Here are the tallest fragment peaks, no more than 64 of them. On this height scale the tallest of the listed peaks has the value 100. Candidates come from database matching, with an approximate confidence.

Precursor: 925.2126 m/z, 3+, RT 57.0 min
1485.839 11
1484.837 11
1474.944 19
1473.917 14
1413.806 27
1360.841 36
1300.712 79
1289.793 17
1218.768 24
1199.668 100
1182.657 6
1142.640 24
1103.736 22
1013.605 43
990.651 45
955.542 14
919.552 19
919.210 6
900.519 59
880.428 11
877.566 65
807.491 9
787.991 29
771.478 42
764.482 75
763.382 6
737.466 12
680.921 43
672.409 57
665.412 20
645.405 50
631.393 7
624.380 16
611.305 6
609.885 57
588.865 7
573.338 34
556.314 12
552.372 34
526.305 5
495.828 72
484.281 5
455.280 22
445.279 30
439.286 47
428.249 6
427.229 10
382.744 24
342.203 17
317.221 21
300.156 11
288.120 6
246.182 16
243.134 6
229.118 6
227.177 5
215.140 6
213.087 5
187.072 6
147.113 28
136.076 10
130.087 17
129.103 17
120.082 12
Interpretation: ARLNPLVLLLDAALTGELEVVQQAVK, 99%
PTMs: none
Elemental formula: C125H217N33O37
Monoisotopic mass: 2772.6113 Da
Precursor mass error: +1.7 ppm
Explained intensity: 91%
Bonds covered: 21 of 25
Protein match: RelA-associated inhibitor (PPP1R13L, Q8WUF5)
Position in protein: 623-648
Species: Homo sapiens
Measured neutral mass: 2772.616 Da
Explained peaks: 129.103 (y1-H2O), 130.087 (y1-NH3), 147.113 (y1), 187.072 (internal DA), 215.140 (internal LT), 227.177 (internal LL), 229.118 (internal LD), 243.134 (internal EL), 246.182 (y2), 288.120 (internal TGE), 300.156 (internal LDA), 317.221 (y3), 342.203 (internal LLD), 382.744 (b7^2), 427.229 (internal VQQA), 428.249 (y4-NH3), 439.286 (b8^2), 445.279 (y4), 455.280 (b4), 495.828 (b9^2), 552.372 (b10^2), 556.314 (y5-NH3), 573.338 (y5), 609.885 (b11^2), 645.405 (b12^2), 665.412 (b6), 672.409 (y6), 680.921 (b13^2), 737.466 (b14^2), 764.482 (b7), 771.478 (y7), 787.991 (b15^2), 807.491 (b16-H2O^2), 877.566 (b8), 900.519 (y8), 919.210 (prec-H2O^3), 990.651 (b9), 1013.605 (y9), 1103.736 (b10), 1142.640 (y10), 1199.668 (y11), 1218.768 (b11), 1289.793 (b12), 1300.712 (y12), 1360.841 (b13), 1413.806 (y13), 1473.917 (b14), 1484.837 (y14), 1485.839 (y14 iso1)

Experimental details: The sample was prepared from Homo sapiens. The sample was digested using trypsin. Ion dissociation was performed by HCD.